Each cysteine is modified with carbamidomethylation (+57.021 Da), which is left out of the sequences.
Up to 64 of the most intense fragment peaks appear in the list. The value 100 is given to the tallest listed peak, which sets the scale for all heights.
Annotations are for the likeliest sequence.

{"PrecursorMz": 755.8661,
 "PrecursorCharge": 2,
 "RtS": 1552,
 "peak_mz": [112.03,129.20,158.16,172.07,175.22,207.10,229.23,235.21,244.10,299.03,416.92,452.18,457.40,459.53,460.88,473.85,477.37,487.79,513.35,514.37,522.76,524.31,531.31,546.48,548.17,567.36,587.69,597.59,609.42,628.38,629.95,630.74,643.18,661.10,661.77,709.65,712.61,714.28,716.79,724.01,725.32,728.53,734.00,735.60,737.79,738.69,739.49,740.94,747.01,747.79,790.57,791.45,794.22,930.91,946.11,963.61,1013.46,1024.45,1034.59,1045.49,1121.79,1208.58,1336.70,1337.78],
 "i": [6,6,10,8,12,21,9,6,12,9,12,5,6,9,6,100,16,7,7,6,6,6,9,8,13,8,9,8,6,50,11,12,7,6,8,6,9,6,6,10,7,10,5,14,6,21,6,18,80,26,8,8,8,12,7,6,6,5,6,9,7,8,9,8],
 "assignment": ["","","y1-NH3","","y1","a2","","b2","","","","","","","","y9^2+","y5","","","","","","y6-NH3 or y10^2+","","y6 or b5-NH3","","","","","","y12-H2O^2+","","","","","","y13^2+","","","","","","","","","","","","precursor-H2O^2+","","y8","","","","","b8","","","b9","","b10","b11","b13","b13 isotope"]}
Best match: SFSQDRELASSAGR
Confidence in the match: confident
Other possibilities: nothing close
Elemental formula: C61H99N21O24 | Monoisotopic mass: 1509.7172 Da | Bond coverage: 9 of 13 | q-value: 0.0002 | Measured neutral mass: 1509.718 Da | Order not shown by the fragments: S3-D5, E7-L8, A12-G13

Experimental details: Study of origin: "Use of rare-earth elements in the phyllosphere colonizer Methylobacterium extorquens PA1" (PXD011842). The sample material stems from Methylorubrum extorquens PA1. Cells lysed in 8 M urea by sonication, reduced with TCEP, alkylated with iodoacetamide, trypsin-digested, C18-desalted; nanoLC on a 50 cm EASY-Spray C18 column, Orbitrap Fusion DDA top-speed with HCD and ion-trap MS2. Experimental condition: strain: PA1; material: bacterial cells; setting: in planta (Arabidopsis thaliana phyllosphere). Proteolytic enzyme: trypsin. Instrument: Orbitrap Fusion (fragmentation by HCD). Expect fragment mass errors of up to 0.5 m/z.